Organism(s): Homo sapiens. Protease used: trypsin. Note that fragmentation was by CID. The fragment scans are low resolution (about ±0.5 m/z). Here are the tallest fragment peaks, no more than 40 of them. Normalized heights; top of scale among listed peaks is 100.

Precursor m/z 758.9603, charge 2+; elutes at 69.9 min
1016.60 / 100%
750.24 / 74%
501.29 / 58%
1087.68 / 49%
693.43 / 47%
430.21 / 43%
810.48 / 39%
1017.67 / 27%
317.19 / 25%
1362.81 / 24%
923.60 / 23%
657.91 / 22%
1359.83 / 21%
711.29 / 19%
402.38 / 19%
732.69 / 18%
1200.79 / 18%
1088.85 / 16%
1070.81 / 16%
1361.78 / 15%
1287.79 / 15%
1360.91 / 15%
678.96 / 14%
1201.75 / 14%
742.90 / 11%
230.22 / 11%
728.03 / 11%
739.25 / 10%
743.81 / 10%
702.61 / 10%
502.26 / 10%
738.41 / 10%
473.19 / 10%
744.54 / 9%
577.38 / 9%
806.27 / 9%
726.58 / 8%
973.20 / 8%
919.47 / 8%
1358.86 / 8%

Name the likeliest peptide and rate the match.
[+229.1629]-SIAPIVIFASNR
Estimated probability: 99%

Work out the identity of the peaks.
{"919.47": "y_8", "1016.60": "y_9", "1087.68": "y_10", "1200.79": "y_11", "317.19": "b_1", "430.21": "b_2", "501.29": "b_3", "810.48": "b_6", "923.60": "b_7", "1070.81": "b_8", "693.43": "b_5-H2O", "402.38": "a_2", "473.19": "a_3", "750.24": "prec-H2O^2+", "502.26": "b_3 isotope", "1017.67": "y_9 isotope", "1088.85": "y_10 isotope", "1201.75": "y_11 isotope"}